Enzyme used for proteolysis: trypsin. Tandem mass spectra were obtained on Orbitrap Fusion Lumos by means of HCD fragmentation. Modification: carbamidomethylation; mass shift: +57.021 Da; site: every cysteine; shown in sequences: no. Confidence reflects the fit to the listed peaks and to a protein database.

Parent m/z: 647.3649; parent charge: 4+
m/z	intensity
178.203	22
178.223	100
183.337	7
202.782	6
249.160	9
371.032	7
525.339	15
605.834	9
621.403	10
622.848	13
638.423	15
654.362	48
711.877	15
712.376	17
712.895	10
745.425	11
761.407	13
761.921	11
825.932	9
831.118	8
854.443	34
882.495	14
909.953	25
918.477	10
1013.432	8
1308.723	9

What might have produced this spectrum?
IAILNIIQGEVDPTQVHK[GG]SLQR
P(correct): 99%
Next best: -

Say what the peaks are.
525.339: b5, 605.834: y9^2+, 621.403: b6-NH3, 638.423: b6, 654.362: y10^2+, 711.877: y11^2+, 712.376: y11^2+ isotope, 745.425: y5, 761.407: y12^2+, 825.932: y13^2+, 854.443: y14^2+, 882.495: y6, 909.953: y15-NH3^2+, 918.477: y15^2+

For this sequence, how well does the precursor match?
Computed m/z 647.3645, giving +0.6 ppm error.

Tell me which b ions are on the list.
b5 and b6.